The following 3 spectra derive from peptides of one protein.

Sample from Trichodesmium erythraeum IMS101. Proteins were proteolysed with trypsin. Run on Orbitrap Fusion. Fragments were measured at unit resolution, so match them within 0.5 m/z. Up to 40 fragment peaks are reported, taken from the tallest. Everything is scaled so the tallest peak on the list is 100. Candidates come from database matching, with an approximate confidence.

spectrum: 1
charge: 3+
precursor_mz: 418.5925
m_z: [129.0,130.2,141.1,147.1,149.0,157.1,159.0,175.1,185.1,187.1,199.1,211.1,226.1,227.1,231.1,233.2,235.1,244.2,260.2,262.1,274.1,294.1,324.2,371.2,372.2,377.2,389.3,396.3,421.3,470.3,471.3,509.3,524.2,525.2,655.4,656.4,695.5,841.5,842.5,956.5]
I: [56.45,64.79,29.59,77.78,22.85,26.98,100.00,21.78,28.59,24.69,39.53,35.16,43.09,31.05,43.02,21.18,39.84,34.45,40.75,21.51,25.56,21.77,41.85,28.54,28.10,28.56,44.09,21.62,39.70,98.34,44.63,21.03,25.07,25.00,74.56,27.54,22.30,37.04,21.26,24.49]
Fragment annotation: y1 = 147.1; imm W = 159.0; y3 2+ = 187.1; a2 = 199.1; y2 = 260.2; y7 2+ = 421.3; y4 = 470.3; y6 = 655.4; y7 = 841.5; y7 iso1 = 842.5; y8 = 956.5
Proposed peptide: ILADWGKPLIK (0.99)

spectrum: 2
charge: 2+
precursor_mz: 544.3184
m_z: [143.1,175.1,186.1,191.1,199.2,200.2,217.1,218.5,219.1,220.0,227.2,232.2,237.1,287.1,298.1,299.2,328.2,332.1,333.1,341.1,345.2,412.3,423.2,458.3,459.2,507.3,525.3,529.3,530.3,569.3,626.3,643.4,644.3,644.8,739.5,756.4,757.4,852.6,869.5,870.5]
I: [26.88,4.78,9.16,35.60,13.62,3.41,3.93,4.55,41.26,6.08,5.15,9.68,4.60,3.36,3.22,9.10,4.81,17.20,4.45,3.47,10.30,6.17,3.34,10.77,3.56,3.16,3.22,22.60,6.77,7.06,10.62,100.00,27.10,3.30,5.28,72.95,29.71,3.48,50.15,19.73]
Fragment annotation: y1 = 175.1; a2 = 191.1; b2 = 219.1; y2 = 232.2; y3-NH3 = 328.2; b3 = 332.1; y3 = 345.2; y4 = 458.3; y4 iso1 = 459.2; y5 = 529.3; y5 iso1 = 530.3; y6-NH3 = 626.3; y6 = 643.4; y6 iso1 = 644.3; y7-NH3 = 739.5; y7 = 756.4; y7 iso1 = 757.4; y8-NH3 = 852.6; y8 = 869.5; y8 iso1 = 870.5
Proposed peptide: SMLINALLGR (0.99)

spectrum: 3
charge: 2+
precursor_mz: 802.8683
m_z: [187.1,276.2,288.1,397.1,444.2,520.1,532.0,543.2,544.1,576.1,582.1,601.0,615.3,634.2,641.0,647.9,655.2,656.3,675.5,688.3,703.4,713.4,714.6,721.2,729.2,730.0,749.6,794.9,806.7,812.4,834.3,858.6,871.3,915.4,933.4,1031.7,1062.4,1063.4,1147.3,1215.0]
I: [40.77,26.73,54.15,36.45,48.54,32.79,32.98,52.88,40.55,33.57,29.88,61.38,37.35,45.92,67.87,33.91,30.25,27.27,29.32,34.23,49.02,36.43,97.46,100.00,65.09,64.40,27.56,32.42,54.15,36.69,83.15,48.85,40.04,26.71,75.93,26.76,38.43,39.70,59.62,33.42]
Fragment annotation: b2 = 187.1; y2 = 276.2; a3 = 288.1; y4 = 520.1; b5 = 543.2; y5 = 634.2; b6-NH3 = 655.2; y6 = 721.2; y7 = 834.3; y8-H2O = 915.4; y8 = 933.4; y9 = 1062.4
Proposed peptide: GEENLEVLSNEDEK (0.99)

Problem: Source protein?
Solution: Dynamin N-terminal domain-containing protein (Tery_4018, Q10XI8).

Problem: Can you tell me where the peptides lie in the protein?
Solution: SMLINALLGR (61-70), ILADWGKPLIK (403-413), GEENLEVLSNEDEK (796-809).

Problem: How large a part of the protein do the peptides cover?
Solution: Residue count: 35 covered of 814 total (4%).